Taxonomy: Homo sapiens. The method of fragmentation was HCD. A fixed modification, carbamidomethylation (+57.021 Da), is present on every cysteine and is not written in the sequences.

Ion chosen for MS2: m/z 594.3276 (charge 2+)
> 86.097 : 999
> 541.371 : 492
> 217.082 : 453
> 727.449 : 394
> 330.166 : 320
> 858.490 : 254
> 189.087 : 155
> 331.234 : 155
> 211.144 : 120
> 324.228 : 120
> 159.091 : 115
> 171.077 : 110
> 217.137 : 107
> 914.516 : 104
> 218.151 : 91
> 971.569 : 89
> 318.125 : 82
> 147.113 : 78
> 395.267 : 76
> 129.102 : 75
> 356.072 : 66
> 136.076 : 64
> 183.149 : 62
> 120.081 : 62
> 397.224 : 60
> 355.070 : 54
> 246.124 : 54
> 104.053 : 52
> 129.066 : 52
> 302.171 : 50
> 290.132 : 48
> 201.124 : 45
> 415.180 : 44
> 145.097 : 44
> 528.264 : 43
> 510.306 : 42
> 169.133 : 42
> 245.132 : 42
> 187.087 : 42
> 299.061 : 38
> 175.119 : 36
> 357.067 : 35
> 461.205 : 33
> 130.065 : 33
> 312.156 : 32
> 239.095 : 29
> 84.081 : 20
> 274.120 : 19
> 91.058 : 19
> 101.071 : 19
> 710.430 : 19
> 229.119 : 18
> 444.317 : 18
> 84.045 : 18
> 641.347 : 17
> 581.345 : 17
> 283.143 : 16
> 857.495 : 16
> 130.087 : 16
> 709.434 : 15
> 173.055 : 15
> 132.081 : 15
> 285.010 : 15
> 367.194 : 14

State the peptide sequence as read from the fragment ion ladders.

Precursor (2+) at m/z 594.3276: neutral mass 1186.641 Da.

We read the y series from the C-terminus, starting from water plus a proton (19.018):
y1 147.113: +128.095 = K
y2 218.151: +71.038 = A
y3 331.234: +113.083 = L/I
y4 444.317: +113.083 = L/I
y5 541.371: +97.054 = P
y6 727.449: +186.078 = W
y7 858.490: +131.041 = M
y8 971.569: +113.079 = L/I
Gap between the last y ion and the whole peptide (MH+): 216.08 = a gap that may be D + T, or E + S (this step gives no order)

b series, N-terminal end first, starting from the mass of a proton (1.007):
b2 217.082: +216.075 = a gap that may be D + T, or E + S (this step gives no order)
b3 330.166: +113.084 = L/I
b4 461.205: +131.039 = M

What the steps support is <216.075>LMWPLLAK; they leave the rest open. Leu and Ile weigh the same, so both are written L.

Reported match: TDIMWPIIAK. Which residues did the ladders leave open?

TD weighs 216.075, for the gap of 216.075.
The whole peptide comes to 1186.642 Da, against 1186.641 measured.

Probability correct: 0.99
Matched peaks: {"imm L/I": 86.10, "y5": 541.37, "b2": 217.08, "y6": 727.45, "b3": 330.17, "y7": 858.49, "a2": 189.09, "y3": 331.23, "internal PI": 211.14, "internal PII": 324.23, "imm W": 159.09, "internal IM-CO": 217.14, "y2": 218.15, "y8": 971.57, "internal MW": 318.13, "y1": 147.11, "internal PIIA": 395.27, "y1-H2O": 129.10, "internal PI-CO": 183.15, "internal WPI": 397.22, "imm M": 104.05, "a3": 302.17, "internal MW-CO": 290.13, "y2-NH3": 201.12, "internal MWP": 415.18, "internal IMWP": 528.26, "internal WPII": 510.31, "internal IM": 245.13, "b4": 461.21, "b3-H2O": 312.16, "imm K-NH3": 84.08, "y6-NH3": 710.43, "internal DI": 229.12, "y4": 444.32, "y1-NH3": 130.09}